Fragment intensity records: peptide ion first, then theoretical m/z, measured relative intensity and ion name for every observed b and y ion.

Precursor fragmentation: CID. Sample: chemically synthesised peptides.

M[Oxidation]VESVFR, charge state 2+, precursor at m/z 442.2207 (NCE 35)
[
175.119; 3.88 [y1]
247.111; 27.27 [b2]
319.169; 0.34 [y5^2]
322.187; 21.24 [y2]
376.154; 18.66 [b3]
421.256; 7.45 [y3]
463.186; 3.24 [b4]
508.288; 34.06 [y4]
562.254; 1.63 [b5]
637.330; 100.00 [y5]
709.323; 1.93 [b6]
736.399; 5.64 [y6]
]

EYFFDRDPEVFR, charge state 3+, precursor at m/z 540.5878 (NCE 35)
[
175.119; 2.75 [y1]
211.132; 0.73 [y3^2]
293.113; 3.12 [b2]
322.187; 13.26 [y2]
324.179; 67.38 [y5^2]
381.693; 4.23 [y6^2]
421.256; 25.20 [y3]
429.693; 0.23 [b6^2]
440.182; 1.22 [b3]
459.743; 22.49 [y7^2]
487.206; 1.40 [b7^2]
517.257; 100.00 [y8^2]
535.733; 0.06 [b8^2]
550.298; 9.06 [y4]
587.250; 0.71 [b4]
590.791; 92.24 [y9^2]
600.254; 0.68 [b9^2]
647.351; 24.89 [y5]
664.325; 32.35 [y10^2]
702.277; 0.36 [b5]
745.857; 0.18 [y11^2]
762.378; 2.56 [y6]
858.378; 0.12 [b6]
973.405; 1.46 [b7]
]

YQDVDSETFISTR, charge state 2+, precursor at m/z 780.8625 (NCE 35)
[
276.167; 5.35 [y2]
292.129; 33.08 [b2]
362.703; 0.37 [y6^2]
363.199; 55.71 [y3]
407.156; 33.54 [b3]
427.224; 0.06 [y7^2]
476.283; 29.91 [y4]
506.225; 18.99 [b4]
528.254; 1.55 [y9^2]
577.788; 0.83 [y10^2]
621.251; 21.36 [b5]
623.351; 26.95 [y5]
635.302; 0.91 [y11^2]
699.331; 4.60 [y12^2]
708.284; 6.01 [b6]
724.399; 36.67 [y6]
837.326; 10.64 [b7]
853.441; 20.41 [y7]
938.374; 7.13 [b8]
940.473; 40.55 [y8]
1055.500; 98.34 [y9]
1085.442; 9.27 [b9]
1154.569; 27.29 [y10]
1198.526; 26.83 [b10]
1269.596; 100.00 [y11]
1285.558; 3.33 [b11]
1386.606; 0.75 [b12]
1397.654; 0.13 [y12]
]

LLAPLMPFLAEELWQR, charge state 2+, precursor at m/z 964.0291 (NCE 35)
[
298.213; 0.73 [b3]
303.178; 0.81 [y2]
395.265; 0.63 [b4]
489.257; 4.28 [y3]
508.349; 2.27 [b5]
596.311; 0.08 [y9^2]
602.341; 2.24 [y4]
639.390; 20.34 [b6]
644.838; 1.05 [y10^2]
710.358; 1.91 [y11^2]
731.383; 2.54 [y5]
736.443; 0.88 [b7]
766.900; 0.20 [y12^2]
815.427; 100.00 [y13^2]
850.945; 40.75 [y14^2]
860.426; 3.88 [y6]
883.511; 1.39 [b8]
907.487; 0.79 [y15^2]
931.463; 6.46 [y7]
996.595; 2.43 [b9]
1044.547; 2.04 [y8]
1067.632; 2.14 [b10]
1191.616; 0.91 [y9]
1196.675; 1.49 [b11]
1288.668; 61.87 [y10]
1325.717; 0.90 [b12]
1419.709; 6.64 [y11]
1438.801; 2.24 [b13]
1532.793; 0.82 [y12]
1624.881; 1.13 [b14]
1629.846; 4.89 [y13]
1700.883; 0.65 [y14]
1752.939; 0.88 [b15]
]